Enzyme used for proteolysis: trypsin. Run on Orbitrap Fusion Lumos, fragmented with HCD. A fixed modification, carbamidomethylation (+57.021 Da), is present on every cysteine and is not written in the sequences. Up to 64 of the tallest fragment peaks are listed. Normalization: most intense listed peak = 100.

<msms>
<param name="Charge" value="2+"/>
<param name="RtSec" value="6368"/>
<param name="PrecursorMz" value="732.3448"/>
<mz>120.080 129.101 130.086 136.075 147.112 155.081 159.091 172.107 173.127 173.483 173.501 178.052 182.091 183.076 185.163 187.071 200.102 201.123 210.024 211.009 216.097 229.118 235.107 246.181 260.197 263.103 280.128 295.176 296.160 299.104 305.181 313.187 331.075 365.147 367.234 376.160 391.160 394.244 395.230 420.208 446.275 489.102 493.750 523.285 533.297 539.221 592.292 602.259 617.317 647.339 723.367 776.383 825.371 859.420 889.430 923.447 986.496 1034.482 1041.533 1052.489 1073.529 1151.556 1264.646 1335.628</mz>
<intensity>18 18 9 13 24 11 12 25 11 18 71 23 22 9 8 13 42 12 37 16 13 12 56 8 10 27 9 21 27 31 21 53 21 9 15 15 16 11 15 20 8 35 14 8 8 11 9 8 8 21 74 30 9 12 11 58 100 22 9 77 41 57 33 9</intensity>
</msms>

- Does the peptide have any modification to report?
  Negative.

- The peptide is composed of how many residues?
  A total of 12 residues.

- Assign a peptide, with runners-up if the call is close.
  DFQSPGEQEWLK
Posterior probability: 0.99
Next best: none

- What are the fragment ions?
  986.496 y8
235.107 a2
1073.529 y9
263.103 b2
147.112 y1
129.101 y1-H2O
120.080 imm(F)
391.160 b3
493.750 y8++
159.091 imm(W)
260.197 y2
592.292 y10-H2O++
130.086 y1-NH3
446.275 y3
Probably mixed in: QALVEFENIDSAK, 2+, precursor 732.37. Ions: b2 200.102, y3 305.181, b3 313.187, y4 420.208, y6 647.339, y8 923.447, y9 1052.489, y10 1151.556, y11 1264.646